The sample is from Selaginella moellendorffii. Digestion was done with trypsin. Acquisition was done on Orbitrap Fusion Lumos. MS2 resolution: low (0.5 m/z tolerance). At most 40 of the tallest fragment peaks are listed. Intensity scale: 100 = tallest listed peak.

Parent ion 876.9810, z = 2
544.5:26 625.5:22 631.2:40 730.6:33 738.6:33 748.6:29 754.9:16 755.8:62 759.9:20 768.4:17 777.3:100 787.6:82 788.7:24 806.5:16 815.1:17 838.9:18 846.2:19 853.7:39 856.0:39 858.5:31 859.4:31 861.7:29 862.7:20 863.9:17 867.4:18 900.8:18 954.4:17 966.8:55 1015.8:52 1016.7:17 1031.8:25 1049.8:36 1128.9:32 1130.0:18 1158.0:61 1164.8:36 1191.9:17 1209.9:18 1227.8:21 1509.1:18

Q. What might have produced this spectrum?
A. AEPVEVIDIGSVLNAAR
Posterior probability: 99%

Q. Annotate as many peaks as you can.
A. 777.3 is y15++, 787.6 is y8, 966.8 is b9, 1015.8 is y10, 853.7 is b8, 738.6 is b7, 730.6 is y7, 1128.9 is y11, 544.5 is y5, 788.7 is y8 iso1, 625.5 is b6, 1227.8 is y12, 900.8 is y9, 1209.9 is b12 or y12-H2O, 1130.0 is y11 iso1, 1016.7 is y10 iso1, 1191.9 is b12-H2O

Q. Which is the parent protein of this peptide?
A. Vacuolar protein 14 C-terminal Fig4-binding domain-containing protein (SELMODRAFT_172660, D8RMD2), residues 328 to 344 (not unique: other genes encoding it, 1).

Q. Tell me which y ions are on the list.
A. y5, y7, y8, y9, y10, y11, y12 and y15.

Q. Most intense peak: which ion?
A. m/z 777.3 corresponds to y15++, i.e. the last 15 residues (PVEVIDIGSVLNAAR), charge 2+.